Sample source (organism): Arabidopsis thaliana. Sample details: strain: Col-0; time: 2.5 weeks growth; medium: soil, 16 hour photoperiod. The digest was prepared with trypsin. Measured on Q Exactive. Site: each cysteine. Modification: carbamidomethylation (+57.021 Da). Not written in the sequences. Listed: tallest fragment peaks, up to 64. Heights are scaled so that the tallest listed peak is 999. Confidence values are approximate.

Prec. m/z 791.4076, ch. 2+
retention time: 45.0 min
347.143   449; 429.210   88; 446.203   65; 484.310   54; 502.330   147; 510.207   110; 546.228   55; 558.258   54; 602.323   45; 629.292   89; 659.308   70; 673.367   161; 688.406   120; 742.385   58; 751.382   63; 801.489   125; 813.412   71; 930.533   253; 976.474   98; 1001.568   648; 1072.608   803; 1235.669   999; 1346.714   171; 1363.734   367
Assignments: 502.330 [y(4)+], 688.406 [y(5)+ +W], 801.489 [y(6)+ +L], 930.533 [y(7)+ +E], 1001.568 [y(8)+ +A], 1072.608 [y(9)+ +A], 1235.669 [y(10)+ +Y], 1363.734 [y(11)+ +Q], 347.143 [b(3)+ +M[Oxidation]AQ], 510.207 [b(4)+ +Y], 484.310 [y(4)-H2O+], 1346.714 [y(11)-NH3+], 673.367 [y(11)-H2O++], 446.203 [b(4)-CH4SO+], 558.258 [int. ELWE]
Possible peptides: {"M[Oxidation]AQYAAELWELLK": "99%"}
PTMs: oxidation on M1 | Formula: C73H112N16O21S | Theoretical neutral mass: 1580.7909 Da | Precursor mass error: +6.2 ppm | Observed mass: 1580.801 Da | Residues the ladder does not order: M1-A2, E10-K13